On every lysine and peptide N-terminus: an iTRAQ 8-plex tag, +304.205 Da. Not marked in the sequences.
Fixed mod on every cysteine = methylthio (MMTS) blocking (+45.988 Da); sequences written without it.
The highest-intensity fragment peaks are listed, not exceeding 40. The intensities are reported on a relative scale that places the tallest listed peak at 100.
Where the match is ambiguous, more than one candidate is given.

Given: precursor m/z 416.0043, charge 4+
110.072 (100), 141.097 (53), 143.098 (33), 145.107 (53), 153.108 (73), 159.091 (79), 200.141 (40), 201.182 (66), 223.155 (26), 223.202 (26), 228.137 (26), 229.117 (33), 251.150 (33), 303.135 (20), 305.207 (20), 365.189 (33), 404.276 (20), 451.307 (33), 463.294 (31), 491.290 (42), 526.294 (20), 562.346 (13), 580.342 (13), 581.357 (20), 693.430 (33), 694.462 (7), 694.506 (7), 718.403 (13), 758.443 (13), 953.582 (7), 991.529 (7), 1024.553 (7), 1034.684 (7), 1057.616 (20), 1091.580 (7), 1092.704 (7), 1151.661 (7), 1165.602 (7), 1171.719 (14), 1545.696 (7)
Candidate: none found
Precursor neutral mass: 1659.988 Da

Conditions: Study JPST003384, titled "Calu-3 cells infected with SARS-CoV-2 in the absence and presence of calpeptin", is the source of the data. The sample under study is from Homo sapiens. Recorded for this sample: strain: Calu-3; material: cells. The enzyme used for digestion was trypsin. Acquired on TripleTOF 5600.